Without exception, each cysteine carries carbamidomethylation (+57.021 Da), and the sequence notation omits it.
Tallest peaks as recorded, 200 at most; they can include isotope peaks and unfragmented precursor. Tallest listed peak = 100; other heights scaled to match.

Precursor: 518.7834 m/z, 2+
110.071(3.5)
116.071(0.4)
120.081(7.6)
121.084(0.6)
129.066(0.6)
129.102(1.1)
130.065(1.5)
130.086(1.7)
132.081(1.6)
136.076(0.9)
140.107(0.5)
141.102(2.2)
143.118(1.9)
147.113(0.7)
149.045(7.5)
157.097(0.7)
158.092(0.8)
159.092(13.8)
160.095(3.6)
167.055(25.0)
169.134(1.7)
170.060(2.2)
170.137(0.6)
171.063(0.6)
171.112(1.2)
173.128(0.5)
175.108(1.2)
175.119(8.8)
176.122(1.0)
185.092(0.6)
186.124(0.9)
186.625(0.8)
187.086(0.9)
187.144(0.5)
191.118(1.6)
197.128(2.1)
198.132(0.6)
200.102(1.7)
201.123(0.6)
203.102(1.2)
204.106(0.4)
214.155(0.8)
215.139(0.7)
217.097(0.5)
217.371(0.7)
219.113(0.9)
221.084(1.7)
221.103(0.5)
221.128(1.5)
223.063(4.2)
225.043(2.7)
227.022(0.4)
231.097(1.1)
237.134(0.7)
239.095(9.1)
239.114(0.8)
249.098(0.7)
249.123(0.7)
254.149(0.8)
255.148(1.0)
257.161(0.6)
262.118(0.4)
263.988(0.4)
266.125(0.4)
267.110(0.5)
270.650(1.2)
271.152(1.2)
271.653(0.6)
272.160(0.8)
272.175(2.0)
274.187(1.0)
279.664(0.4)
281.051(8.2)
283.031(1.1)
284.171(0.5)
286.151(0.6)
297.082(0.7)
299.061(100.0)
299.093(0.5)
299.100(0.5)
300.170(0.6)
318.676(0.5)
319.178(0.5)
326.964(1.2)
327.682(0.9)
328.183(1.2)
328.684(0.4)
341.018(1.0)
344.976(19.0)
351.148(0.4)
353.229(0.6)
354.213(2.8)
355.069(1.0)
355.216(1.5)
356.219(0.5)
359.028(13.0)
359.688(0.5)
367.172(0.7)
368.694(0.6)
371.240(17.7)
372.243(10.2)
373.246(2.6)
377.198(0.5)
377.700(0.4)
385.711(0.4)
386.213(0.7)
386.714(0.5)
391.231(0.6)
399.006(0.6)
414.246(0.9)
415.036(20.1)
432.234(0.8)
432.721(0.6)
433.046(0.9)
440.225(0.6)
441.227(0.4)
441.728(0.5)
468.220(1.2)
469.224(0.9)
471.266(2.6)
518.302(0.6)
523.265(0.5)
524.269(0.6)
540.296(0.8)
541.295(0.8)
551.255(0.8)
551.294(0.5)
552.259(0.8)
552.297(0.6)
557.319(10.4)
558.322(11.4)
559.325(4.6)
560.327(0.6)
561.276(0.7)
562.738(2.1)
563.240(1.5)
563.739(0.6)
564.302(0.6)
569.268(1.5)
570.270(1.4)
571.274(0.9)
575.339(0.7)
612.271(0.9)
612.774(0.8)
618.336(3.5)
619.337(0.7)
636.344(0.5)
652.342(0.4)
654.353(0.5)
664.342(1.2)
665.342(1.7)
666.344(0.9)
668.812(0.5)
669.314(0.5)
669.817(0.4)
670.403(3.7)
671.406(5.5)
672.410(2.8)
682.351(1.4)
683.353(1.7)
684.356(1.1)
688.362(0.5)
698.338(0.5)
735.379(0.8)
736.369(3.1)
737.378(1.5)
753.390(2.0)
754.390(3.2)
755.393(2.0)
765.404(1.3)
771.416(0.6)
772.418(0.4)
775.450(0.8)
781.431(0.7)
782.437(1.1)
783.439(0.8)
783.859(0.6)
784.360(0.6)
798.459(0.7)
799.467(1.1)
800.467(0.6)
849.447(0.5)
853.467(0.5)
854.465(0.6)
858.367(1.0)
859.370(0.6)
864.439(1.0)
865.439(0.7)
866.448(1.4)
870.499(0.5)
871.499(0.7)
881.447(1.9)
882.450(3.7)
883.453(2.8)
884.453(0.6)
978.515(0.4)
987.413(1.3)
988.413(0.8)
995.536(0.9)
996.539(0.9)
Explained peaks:
120.081,F immonium
121.084,F immonium 13C
143.118,a2
158.092,y1-NH3
171.112,b2
175.119,y1
176.122,y1 13C
254.149,b3-H2O
272.160,b3
300.170,y3-NH3
414.246,y4
471.266,y5
618.336,y6
619.337,y6 13C
765.404,y7
866.448,y8
Ranked matches:
1. GITFFGPAAR [very likely]
Monoisotopic mass: 1035.5502 Da
Mass error: +2.0 ppm
Intensity explained: 7%
Bonds covered: 6 of 9
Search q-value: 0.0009
Protein match: Nuclear transport regulator (A0A0F7SK61)
Observed mass: 1035.552 Da
Residues whose order the peaks leave open: G1-I2, P7-A9
Likely interfering peptide: TTQHTLAQIWPVR (3+), giving b2 203.102, y2 274.187, y3 371.240, b4 468.220, y4 557.319, b5 569.268, y5 670.403, b6 682.351, b7 753.390, y6 798.459, b8 881.447

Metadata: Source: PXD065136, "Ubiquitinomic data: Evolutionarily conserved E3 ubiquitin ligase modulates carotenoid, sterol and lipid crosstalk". Organism: Phaffia rhodozyma. Conditions of this sample: strain: CBS 6938; genotype: wild type; material: cells; time: 12 h culture; extract: K-ε-GG ubiquitin remnant peptide enrichment. Proteolysis: trypsin. The instrument was Q Exactive HF-X, and the fragmentation method was HCD.